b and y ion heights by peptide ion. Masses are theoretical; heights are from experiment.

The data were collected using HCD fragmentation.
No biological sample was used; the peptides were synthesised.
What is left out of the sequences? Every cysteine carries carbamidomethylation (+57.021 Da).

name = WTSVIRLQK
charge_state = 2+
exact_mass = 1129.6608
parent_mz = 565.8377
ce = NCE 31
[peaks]
(147.11) 7 [y1+]
(275.17) 1 [y2+]
(288.13) 16 [b2+]
(329.22) 1 [y5++]
(375.17) 2 [b3+]
(378.76) 1 [y6++]
(388.26) 2 [y3+]
(422.27) 9 [y7++]
(428.76) 1 [b7++]
(472.80) 11 [y8++]
(474.23) 1 [b4+]
(544.36) 9 [y4+]
(657.44) 21 [y5+]
(743.42) 3 [b6+]
(756.51) 14 [y6+]
(843.54) 100 [y7+]
(856.50) 3 [b7+]
(944.59) 46 [y8+]
(984.56) 6 [b8+]

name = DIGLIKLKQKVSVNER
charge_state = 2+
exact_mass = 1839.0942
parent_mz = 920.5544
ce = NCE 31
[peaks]
(175.12) 42 [y1+]
(229.12) 12 [b2+]
(286.14) 100 [b3+]
(399.22) 91 [b4+]
(418.20) 12 [y3+]
(512.31) 26 [b5+]
(517.27) 6 [y4+]
(544.31) 8 [y9++]
(604.30) 29 [y5+]
(640.40) 4 [b6+]
(664.90) 47 [y11++]
(703.37) 28 [y6+]
(721.45) 22 [y12++]
(753.49) 39 [b7+]
(777.99) 8 [y13++]
(806.50) 22 [y14++]
(831.47) 36 [y7+]
(863.04) 39 [y15++]
(881.58) 11 [b8+]
(959.53) 63 [y8+]
(1087.62) 72 [y9+]
(1200.71) 61 [y10+]
(1328.80) 45 [y11+]
(1441.88) 14 [y12+]

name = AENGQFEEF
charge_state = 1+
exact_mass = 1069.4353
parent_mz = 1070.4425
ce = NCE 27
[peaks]
(166.09) 8 [y1+]
(201.09) 34 [b2+]
(295.13) 22 [y2+]
(315.13) 33 [b3+]
(372.15) 48 [b4+]
(424.17) 7 [y3+]
(500.21) 100 [b5+]
(571.24) 22 [y4+]
(647.28) 92 [b6+]
(699.30) 12 [y5+]
(756.32) 9 [y6+]
(776.32) 56 [b7+]
(870.36) 28 [y7+]
(905.36) 48 [b8+]

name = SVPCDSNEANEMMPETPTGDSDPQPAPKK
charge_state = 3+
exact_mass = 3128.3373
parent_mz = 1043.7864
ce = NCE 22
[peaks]
(187.11) 24 [b2+]
(372.26) 8 [y3+]
(383.23) 48 [y7++]
(484.26) 9 [y9++]
(540.35) 11 [y5+]
(570.29) 7 [y11++]
(669.34) 41 [y13++]
(719.86) 32 [y14++]
(765.46) 46 [y7+]
(832.91) 100 [y16++]
(898.43) 20 [y17++]
(1121.01) 18 [y21++]
(1185.53) 9 [y22++]
(1286.07) 9 [y24++]
(1337.67) 32 [y13+]
(1343.58) 12 [y25++]
(1438.72) 11 [y14+]
(1465.54) 9 [b13+]
(1472.13) 56 [y27++]
(1664.81) 16 [y16+]